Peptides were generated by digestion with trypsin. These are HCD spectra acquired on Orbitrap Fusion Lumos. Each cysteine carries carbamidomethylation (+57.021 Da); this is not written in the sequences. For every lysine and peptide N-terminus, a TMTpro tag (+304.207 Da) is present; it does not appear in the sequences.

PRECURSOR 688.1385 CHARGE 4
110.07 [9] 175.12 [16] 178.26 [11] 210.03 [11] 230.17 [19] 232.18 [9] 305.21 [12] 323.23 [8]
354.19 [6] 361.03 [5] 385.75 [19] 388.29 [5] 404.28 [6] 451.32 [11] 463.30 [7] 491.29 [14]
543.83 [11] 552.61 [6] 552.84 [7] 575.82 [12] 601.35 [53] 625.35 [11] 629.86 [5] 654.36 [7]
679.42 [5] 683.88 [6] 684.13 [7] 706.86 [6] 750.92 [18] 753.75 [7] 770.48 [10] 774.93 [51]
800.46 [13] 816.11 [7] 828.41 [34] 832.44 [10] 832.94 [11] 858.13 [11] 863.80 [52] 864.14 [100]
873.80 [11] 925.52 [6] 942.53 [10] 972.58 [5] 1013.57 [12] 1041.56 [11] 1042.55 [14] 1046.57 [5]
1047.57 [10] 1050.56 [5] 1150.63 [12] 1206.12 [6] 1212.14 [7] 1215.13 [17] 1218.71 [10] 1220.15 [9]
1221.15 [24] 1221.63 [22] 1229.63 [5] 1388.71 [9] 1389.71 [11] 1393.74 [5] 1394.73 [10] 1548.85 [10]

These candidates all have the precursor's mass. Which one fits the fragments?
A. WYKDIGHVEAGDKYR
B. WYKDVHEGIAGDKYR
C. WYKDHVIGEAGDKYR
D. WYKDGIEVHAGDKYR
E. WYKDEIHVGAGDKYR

Option D, WYKDGIEVHAGDKYR. b and y ions matched in the spectrum: 13 for A, 13 for B, 13 for C, 19 for D and 13 for E.

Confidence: 99%
Assignments: 110.07 = H immonium, 175.12 = y1+, 305.21 = intact tag, 385.75 = y3++, 463.30 = a1+, 491.29 = b1+, 543.83 = b3++, 575.82 = y7++, 601.35 = b4++, 625.35 = y8++, 629.86 = b5++, 654.36 = b2+, 683.88 = p-NH3++++, 684.13 = p-NH3++++ iso1, 750.92 = b7++, 753.75 = y14+++, 770.48 = y3+, 774.93 = y11++, 800.46 = b8++, 832.44 = y12++, 832.94 = y12++ iso1, 942.53 = y5+, 1013.57 = y6+, 1150.63 = y7+, 1548.85 = y11+